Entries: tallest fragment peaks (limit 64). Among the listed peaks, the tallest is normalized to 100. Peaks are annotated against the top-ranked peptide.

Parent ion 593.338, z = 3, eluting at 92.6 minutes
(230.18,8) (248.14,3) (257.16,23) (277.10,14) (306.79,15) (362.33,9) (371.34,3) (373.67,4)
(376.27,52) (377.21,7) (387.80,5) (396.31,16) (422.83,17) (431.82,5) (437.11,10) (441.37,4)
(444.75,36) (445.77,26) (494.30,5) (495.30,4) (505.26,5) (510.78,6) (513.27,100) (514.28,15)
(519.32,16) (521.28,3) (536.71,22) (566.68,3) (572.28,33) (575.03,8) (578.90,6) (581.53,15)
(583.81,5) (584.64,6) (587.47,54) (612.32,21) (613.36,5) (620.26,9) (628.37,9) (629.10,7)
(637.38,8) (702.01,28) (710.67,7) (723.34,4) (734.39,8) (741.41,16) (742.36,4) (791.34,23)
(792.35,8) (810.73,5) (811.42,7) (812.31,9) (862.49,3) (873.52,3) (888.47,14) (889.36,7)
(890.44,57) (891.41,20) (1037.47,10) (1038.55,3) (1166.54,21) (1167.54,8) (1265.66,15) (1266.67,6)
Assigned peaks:
y2++ 257.16
y3++ 306.79
y4++ 371.34
y1 376.27
y1 isotope 377.21
b6++ 396.31
y5++ 444.75
y6++ 494.30
y2 513.27
y2 isotope 514.28
b8++ 519.32
b3 521.28
b9-H2O++ 575.03
b9++ 583.81
prec-H2O+++ 587.47
y3 612.32
y3 isotope 613.36
b4 or y9-H2O++ 620.26
b11++ 702.01
y4-H2O 723.34
b5 734.39
y4 741.41
y4 isotope 742.36
b6 791.34
b6 isotope 792.35
y5 888.47
y5 isotope 889.36
b7 890.44
b7 isotope 891.41
b8 1037.47
b8 isotope 1038.55
b9 1166.54
b9 isotope 1167.54
b10 1265.66
b10 isotope 1266.67
Putative peptide: [TMT6plex]-GSFVNGVFEVHK[TMT6plex]
Confidence: 99%
Chemical formula: C77[13C]8H130N18[15N]2O21; Calculated monoisotopic mass: 1776.9928 Da; Explained intensity: 71%; Bonds covered: 8 of 11; Organism: Homo sapiens; Neutral mass: 1776.992 Da; Residues whose order the peaks leave open: G1-F3, V4-N5

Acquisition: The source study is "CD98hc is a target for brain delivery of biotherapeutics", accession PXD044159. Organism of origin: Homo sapiens. Protease: trypsin. Instrument used: Orbitrap Fusion. Fragmentation used: CID. Fragment m/z values are accurate only to about 0.5.